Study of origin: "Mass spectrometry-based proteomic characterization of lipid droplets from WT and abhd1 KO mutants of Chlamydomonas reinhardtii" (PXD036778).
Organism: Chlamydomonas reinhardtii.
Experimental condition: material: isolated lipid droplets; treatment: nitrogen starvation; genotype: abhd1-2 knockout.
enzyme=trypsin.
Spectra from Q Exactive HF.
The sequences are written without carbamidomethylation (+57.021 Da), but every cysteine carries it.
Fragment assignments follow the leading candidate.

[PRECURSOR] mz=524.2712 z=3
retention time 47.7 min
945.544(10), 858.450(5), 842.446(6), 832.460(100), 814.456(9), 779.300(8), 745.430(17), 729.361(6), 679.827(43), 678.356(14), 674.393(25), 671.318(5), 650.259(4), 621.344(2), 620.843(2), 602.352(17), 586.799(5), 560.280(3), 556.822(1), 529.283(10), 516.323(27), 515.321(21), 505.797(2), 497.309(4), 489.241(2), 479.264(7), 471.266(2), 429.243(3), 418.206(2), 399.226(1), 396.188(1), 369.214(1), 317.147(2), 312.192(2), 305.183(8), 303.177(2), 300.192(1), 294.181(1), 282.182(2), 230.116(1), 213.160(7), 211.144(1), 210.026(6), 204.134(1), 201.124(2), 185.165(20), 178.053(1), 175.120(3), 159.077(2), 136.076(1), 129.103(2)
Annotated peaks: 175.12 [y1], 185.17 [a2], 213.16 [b2], 399.23 [b4], 429.24 [y6 2+], 529.28 [y8 2+], 586.80 [y9 2+], 671.32 [y11-NH3 2+], 679.83 [y11 2+], 729.36 [y12 2+]
Best match: LVGEDAEHRELFR
Probability: 0.99
Also possible: nothing close
Modifications: none; Mass error: +1.2 ppm; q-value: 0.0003; Organism: Chlamydomonas reinhardtii; Precursor neutral mass: 1569.792 Da